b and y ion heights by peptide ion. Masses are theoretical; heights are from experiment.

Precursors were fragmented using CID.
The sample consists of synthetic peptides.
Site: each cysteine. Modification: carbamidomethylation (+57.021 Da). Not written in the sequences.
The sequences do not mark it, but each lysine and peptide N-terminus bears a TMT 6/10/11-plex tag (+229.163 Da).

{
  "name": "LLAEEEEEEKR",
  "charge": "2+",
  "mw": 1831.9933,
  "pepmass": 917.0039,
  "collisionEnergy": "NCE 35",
  "mz_values": [343.254, 456.338, 460.256, 524.777, 527.375, 532.377, 589.299, 653.820, 656.418, 661.419, 689.338, 745.880, 785.461, 790.462, 829.948, 919.505, 1043.546, 1048.547, 1172.588, 1177.590, 1301.631, 1306.632, 1377.670, 1490.754, 1658.889],
  "intensity_values": [44, 43, 1, 4, 36, 100, 8, 2, 59, 43, 9, 29, 56, 39, 43, 2, 47, 32, 44, 45, 77, 28, 48, 45, 34],
  "assignment": ["b1", "b2", "y5(2+)", "y6(2+)", "b3", "y2", "y7(2+)", "y8(2+)", "b4", "y3", "y9(2+)", "y10(2+)", "b5", "y4", "b10(2+)", "y5", "b7", "y6", "b8", "y7", "b9", "y8", "y9", "y10", "b10"]
}

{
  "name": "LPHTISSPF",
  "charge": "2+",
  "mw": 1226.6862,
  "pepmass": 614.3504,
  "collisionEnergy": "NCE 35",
  "mz_values": [263.139, 339.710, 343.254, 350.171, 394.701, 396.252, 437.203, 440.307, 443.227, 483.285, 531.811, 550.287, 577.366, 651.335, 678.414, 788.394, 791.498, 878.530, 885.446, 965.562],
  "intensity_values": [74, 18, 7, 9, 4, 23, 4, 10, 3, 18, 100, 6, 17, 3, 7, 2, 31, 19, 6, 77],
  "assignment": ["y2", "b4(2+)", "b1", "y3", "y7(2+)", "b5(2+)", "y4", "b2", "y8(2+)", "b7(2+)", "b8(2+)", "y5", "b3", "y6", "b4", "y7", "b5", "b6", "y8", "b7"]
}

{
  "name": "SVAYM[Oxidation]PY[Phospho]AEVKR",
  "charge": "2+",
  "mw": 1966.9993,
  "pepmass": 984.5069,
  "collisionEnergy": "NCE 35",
  "mz_values": [317.202, 416.271, 487.308, 532.377, 537.781, 586.307, 631.445, 650.371, 741.357, 760.488, 776.875, 797.406, 826.409, 831.525, 894.459, 897.451, 1074.555, 1137.489, 1171.607, 1208.526, 1318.643, 1337.569, 1436.637, 1481.706, 1552.743, 1651.812, 1793.895],
  "intensity_values": [7, 18, 34, 10, 1, 1, 16, 49, 6, 4, 6, 68, 7, 5, 29, 10, 11, 4, 100, 3, 18, 12, 5, 8, 14, 5, 6],
  "assignment": ["b1", "b2", "b3", "y2", "y6(2+)", "y7(2+)", "y3", "b4", "y9(2+)", "y4", "y10(2+)", "b5", "y11(2+)", "y5", "b6", "b11(2+)", "y6", "b7", "y7", "b8", "y8", "b9", "b10", "y9", "y10", "y11", "b11"]
}

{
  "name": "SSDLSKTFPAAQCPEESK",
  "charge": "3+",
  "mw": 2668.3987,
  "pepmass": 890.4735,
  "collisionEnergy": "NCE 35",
  "mz_values": [317.202, 376.276, 404.234, 409.727, 463.308, 489.742, 519.261, 538.821, 553.771, 589.290, 592.350, 632.345, 662.879, 673.335, 711.406, 719.377, 721.393, 746.869, 782.443, 797.393, 818.446, 846.472, 926.487, 975.014, 976.022, 978.476, 1019.538, 1039.535, 1076.635, 1104.056, 1106.535, 1133.593, 1147.572, 1177.109, 1177.572, 1248.609, 1324.751, 1345.662, 1421.804, 1492.730, 1563.878, 1593.778, 1691.937],
  "intensity_values": [1, 10, 4, 4, 17, 6, 30, 13, 2, 27, 16, 6, 60, 14, 8, 7, 11, 52, 33, 5, 100, 62, 68, 4, 2, 40, 8, 21, 59, 21, 10, 5, 5, 7, 23, 16, 19, 52, 2, 15, 6, 2, 6],
  "assignment": ["b1", "y1", "b2", "y5(2+)", "y2", "y6(2+)", "b3", "b6(2+)", "y7(2+)", "y8(2+)", "y3", "b4", "b8(2+)", "y10(2+)", "b9(2+)", "b5", "y4", "y11(2+)", "b11(2+)", "y12(2+)", "y5", "b12(2+)", "b13(2+)", "b14(2+)", "y13(2+)", "y6", "y14(2+)", "b15(2+)", "b6", "b16(2+)", "y7", "y16(2+)", "b17(2+)", "y17(2+)", "y8", "y9", "b8", "y10", "b9", "y11", "b11", "y12", "b12"]
}

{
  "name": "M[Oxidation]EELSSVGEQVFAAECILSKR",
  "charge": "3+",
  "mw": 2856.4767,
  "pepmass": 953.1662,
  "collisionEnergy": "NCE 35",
  "mz_values": [918.996, 1112.104, 1176.625],
  "intensity_values": [100, 100, 100],
  "assignment": ["y14(2+)", "y18(2+)", "y19(2+)"]
}

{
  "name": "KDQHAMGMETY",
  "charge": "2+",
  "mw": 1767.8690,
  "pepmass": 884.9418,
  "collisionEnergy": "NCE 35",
  "mz_values": [412.171, 470.189, 519.808, 534.218, 543.212, 585.329, 587.428, 591.731, 600.233, 613.839, 679.360, 702.455, 731.274, 743.881, 794.405, 802.311, 830.514, 939.370, 967.573, 1038.610, 1067.428, 1169.650, 1182.455, 1226.672, 1357.712, 1486.755],
  "intensity_values": [2, 14, 51, 1, 4, 53, 13, 4, 5, 65, 54, 86, 8, 100, 62, 20, 28, 10, 22, 21, 7, 6, 7, 3, 2, 1],
  "assignment": ["y3", "y8(2+)", "b5(2+)", "y9(2+)", "y4", "b6(2+)", "b1", "y10(2+)", "y5", "b7(2+)", "b8(2+)", "b2", "y6", "b9(2+)", "b10(2+)", "y7", "b3", "y8", "b4", "b5", "y9", "b6", "y10", "b7", "b8", "b9"]
}

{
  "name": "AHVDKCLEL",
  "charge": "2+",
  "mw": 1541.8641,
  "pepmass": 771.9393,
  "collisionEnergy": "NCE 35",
  "mz_values": [301.207, 438.266, 505.313, 537.335, 585.329, 621.839, 641.871, 652.362, 706.392, 891.517, 1006.544, 1009.620, 1105.612, 1242.671],
  "intensity_values": [16, 19, 15, 15, 21, 17, 38, 91, 100, 84, 30, 2, 18, 23],
  "assignment": ["b1", "b2", "b5(2+)", "b3", "b6(2+)", "y8(2+)", "b7(2+)", "b4", "b8(2+)", "y5", "y6", "b5", "y7", "y8"]
}

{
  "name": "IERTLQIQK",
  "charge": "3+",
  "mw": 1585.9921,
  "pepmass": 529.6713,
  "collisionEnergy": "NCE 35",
  "mz_values": [314.703, 343.254, 365.226, 376.276, 421.768, 429.784, 472.297, 485.798, 504.334, 542.340, 558.359, 606.369, 617.418, 622.880, 628.398, 729.446, 745.477, 842.530, 858.561, 959.609, 970.588, 1083.672, 1211.731],
  "intensity_values": [26, 15, 11, 63, 7, 4, 37, 41, 100, 11, 33, 48, 78, 37, 4, 19, 22, 4, 15, 7, 7, 7, 4],
  "assignment": ["b3(2+)", "b1", "b4(2+)", "y1", "b5(2+)", "y5(2+)", "b2", "b6(2+)", "y2", "b7(2+)", "y7(2+)", "b8(2+)", "y3", "y8(2+)", "b3", "b4", "y4", "b5", "y5", "y6", "b6", "b7", "b8"]
}

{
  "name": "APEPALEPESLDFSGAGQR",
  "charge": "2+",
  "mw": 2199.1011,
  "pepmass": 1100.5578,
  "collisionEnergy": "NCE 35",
  "mz_values": [360.199, 398.260, 431.236, 488.258, 527.303, 575.290, 624.355, 632.302, 695.393, 696.823, 722.358, 808.477, 837.385, 937.519, 950.469, 1034.572, 1037.501, 1163.615, 1166.544, 1250.647, 1263.596, 1363.731, 1392.639, 1478.758, 1505.723, 1576.760, 1625.826, 1673.813, 1712.858, 1769.880, 1802.856, 1899.908],
  "intensity_values": [1, 2, 1, 3, 32, 3, 1, 1, 11, 2, 76, 19, 19, 47, 17, 2, 21, 12, 2, 1, 100, 4, 16, 48, 8, 3, 2, 42, 1, 1, 1, 35],
  "assignment": ["y3", "b2", "y4", "y5", "b3", "y6", "b4", "y12(2+)", "b5", "y13(2+)", "y7", "b6", "y8", "b7", "y9", "b8", "y10", "b9", "y11", "b10", "y12", "b11", "y13", "b12", "y14", "y15", "b13", "y16", "b14", "b15", "y17", "y18"]
}

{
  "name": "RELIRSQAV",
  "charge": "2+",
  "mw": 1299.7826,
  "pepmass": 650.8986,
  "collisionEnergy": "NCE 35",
  "mz_values": [371.245, 386.271, 404.214, 449.295, 458.267, 492.811, 515.314, 556.841, 560.315, 592.359, 628.398, 673.399, 741.482, 786.483, 897.583, 915.526],
  "intensity_values": [1, 23, 4, 18, 12, 9, 12, 36, 6, 100, 22, 11, 7, 25, 12, 37],
  "assignment": ["b4(2+)", "b1", "y4", "b5(2+)", "y8(2+)", "b6(2+)", "b2", "b7(2+)", "y5", "b8(2+)", "b3", "y6", "b4", "y7", "b5", "y8"]
}

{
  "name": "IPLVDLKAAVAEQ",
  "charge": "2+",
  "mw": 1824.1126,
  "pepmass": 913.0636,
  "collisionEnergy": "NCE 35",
  "mz_values": [343.254, 347.156, 440.307, 446.225, 553.391, 587.337, 588.299, 619.418, 652.460, 654.936, 690.455, 693.414, 739.989, 741.940, 767.486, 775.508, 840.029, 880.570, 945.557, 1058.641, 1173.668, 1237.828, 1272.736, 1308.865, 1385.820, 1478.971, 1482.873],
  "intensity_values": [55, 2, 4, 2, 5, 1, 2, 23, 7, 38, 33, 2, 57, 13, 32, 55, 84, 37, 6, 30, 9, 2, 4, 3, 2, 1, 100],
  "assignment": ["b1", "y3", "b2", "y4", "b3", "y9(2+)", "y6", "b7(2+)", "b4", "b8(2+)", "b9(2+)", "y11(2+)", "b10(2+)", "y12(2+)", "b5", "b11(2+)", "b12(2+)", "b6", "y7", "y8", "y9", "b7", "y10", "b8", "y11", "b10", "y12"]
}

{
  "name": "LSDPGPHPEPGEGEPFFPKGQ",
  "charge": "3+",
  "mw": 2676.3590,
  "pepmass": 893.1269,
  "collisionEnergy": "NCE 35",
  "mz_values": [343.254, 430.286, 525.303, 545.313, 580.301, 618.335, 628.827, 642.366, 657.338, 658.409, 699.387, 711.367, 721.859, 750.370, 759.893, 796.440, 805.477, 814.891, 824.414, 863.418, 872.941, 933.499, 936.952, 941.470, 952.545, 989.997, 1010.486, 1049.598, 1059.012, 1067.034, 1159.594, 1235.662, 1237.641, 1518.779, 1628.775, 1744.874],
  "intensity_values": [2, 2, 1, 53, 5, 2, 1, 1, 2, 8, 2, 1, 3, 2, 6, 2, 4, 11, 2, 5, 11, 7, 2, 1, 1, 1, 3, 12, 6, 100, 3, 2, 1, 4, 1, 1],
  "assignment": ["b1", "b2", "y7(2+)", "b3", "b9(2+)", "y9(2+)", "b10(2+)", "b4", "b11(2+)", "y4", "b5", "y11(2+)", "b12(2+)", "b13(2+)", "y12(2+)", "b6", "y5", "b14(2+)", "y13(2+)", "b15(2+)", "y14(2+)", "b7", "b16(2+)", "y15(2+)", "y6", "y16(2+)", "b17(2+)", "y7", "b18(2+)", "y18(2+)", "b9", "y9", "b19(2+)", "y12", "b14", "y14"]
}

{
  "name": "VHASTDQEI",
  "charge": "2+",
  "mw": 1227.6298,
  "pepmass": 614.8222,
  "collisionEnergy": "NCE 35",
  "mz_values": [329.239, 389.203, 420.724, 466.298, 484.754, 504.230, 537.335, 549.275, 624.367, 692.310, 725.414, 763.347, 840.441, 900.406, 968.500],
  "intensity_values": [1, 2, 10, 4, 23, 1, 8, 100, 2, 1, 3, 1, 11, 1, 4],
  "assignment": ["b1", "y3", "b6(2+)", "b2", "b7(2+)", "y4", "b3", "b8(2+)", "b4", "y6", "b5", "y7", "b6", "y8", "b7"]
}